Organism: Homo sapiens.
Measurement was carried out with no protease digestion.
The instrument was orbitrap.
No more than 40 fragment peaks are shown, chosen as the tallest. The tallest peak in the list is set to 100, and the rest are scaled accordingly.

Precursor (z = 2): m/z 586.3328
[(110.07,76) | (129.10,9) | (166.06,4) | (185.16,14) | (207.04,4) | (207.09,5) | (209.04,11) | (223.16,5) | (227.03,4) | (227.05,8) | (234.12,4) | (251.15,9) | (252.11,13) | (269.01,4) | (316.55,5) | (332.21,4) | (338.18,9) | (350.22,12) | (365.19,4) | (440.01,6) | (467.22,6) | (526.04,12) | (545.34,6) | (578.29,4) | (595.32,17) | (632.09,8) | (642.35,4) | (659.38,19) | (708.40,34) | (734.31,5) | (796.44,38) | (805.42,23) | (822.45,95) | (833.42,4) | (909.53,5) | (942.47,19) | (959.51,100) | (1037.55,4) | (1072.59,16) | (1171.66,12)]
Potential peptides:
* VLHNLKERY (99%)
Theoretical neutral mass: 1170.6509 Da; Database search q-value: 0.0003; Species: Homo sapiens; Observed mass: 1170.651 Da
Assigned peaks:
[(110.07,76) [imm. H] | (129.10,9) [n/a] | (166.06,4) [n/a] | (185.16,14) [a2] | (207.04,4) [n/a] | (207.09,5) [n/a] | (209.04,11) [n/a] | (223.16,5) [internal LH-28] | (227.03,4) [n/a] | (227.05,8) [n/a] | (234.12,4) [n/a] | (251.15,9) [internal LH] | (252.11,13) [internal HN] | (269.01,4) [n/a] | (316.55,5) [n/a] | (332.21,4) [b3-18] | (338.18,9) [y2] | (350.22,12) [b3] | (365.19,4) [internal LHN] | (440.01,6) [n/a] | (467.22,6) [y3] | (526.04,12) [n/a] | (545.34,6) [n/a] | (578.29,4) [y4-17] | (595.32,17) [y4] | (632.09,8) [n/a] | (642.35,4) [n/a] | (659.38,19) [n/a] | (708.40,34) [y5] | (734.31,5) [n/a] | (796.44,38) [n/a] | (805.42,23) [y6-17] | (822.45,95) [y6] | (833.42,4) [n/a] | (909.53,5) [n/a] | (942.47,19) [y7-17] | (959.51,100) [y7] | (1037.55,4) [n/a] | (1072.59,16) [y8] | (1171.66,12) [parent]]